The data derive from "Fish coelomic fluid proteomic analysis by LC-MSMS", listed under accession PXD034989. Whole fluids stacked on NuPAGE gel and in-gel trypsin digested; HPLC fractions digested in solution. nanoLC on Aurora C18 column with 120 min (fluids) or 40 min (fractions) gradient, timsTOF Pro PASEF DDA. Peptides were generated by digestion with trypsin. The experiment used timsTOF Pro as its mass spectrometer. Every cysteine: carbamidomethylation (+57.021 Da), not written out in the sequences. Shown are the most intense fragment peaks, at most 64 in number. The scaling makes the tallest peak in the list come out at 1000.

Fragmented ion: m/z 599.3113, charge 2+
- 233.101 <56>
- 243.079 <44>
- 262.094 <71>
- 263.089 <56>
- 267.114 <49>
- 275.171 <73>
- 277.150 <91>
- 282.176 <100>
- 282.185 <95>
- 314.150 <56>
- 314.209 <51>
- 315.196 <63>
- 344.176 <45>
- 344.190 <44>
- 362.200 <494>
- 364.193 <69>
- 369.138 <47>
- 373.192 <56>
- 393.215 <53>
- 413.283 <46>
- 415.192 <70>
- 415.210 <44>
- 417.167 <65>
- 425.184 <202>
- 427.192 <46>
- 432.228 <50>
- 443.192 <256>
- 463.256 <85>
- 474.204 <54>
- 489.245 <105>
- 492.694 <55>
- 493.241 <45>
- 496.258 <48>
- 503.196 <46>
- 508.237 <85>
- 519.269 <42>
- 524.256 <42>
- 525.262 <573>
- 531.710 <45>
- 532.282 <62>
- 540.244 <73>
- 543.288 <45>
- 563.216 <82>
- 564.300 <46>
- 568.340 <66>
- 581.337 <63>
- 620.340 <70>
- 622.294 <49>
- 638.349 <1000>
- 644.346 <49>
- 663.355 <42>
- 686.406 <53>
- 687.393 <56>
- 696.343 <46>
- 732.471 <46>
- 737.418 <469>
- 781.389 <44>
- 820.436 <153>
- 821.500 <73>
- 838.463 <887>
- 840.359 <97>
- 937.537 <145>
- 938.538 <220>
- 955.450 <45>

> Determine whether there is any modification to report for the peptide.
No reportable modification.

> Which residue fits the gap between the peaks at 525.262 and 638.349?
Observed 113.087, residue mass 113.084, matched to leucine or isoleucine (L/I).

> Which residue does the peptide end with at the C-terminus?
It is lysine (K).

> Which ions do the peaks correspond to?
275.171 y2; 362.200 y3; 525.262 y4; 638.349 y5; 737.418 y6; 838.463 y7; 937.537 y8; 344.190 y3-H2O; 508.237 y4-NH3; 620.340 y5-H2O; 243.079 b2-H2O; 443.192 b4-H2O; 314.209 int TVL; 463.256 int VLYS

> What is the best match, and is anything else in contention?
EMVTVLYSQK
Assignment confidence: 99%

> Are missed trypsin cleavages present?
Zero.

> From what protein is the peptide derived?
Vitamin D-binding protein (LOC113091267, A0A6P6NUH6, Carassius auratus), residues 44 to 53; the same sequence is also encoded elsewhere (other genes: 7).

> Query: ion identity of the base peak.
Ion: y5. m/z: 638.349. Corresponds to the last 5 residues (LYSQK), charge 1+.

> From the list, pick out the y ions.
y2, y3, y4, y5, y6, y7 and y8.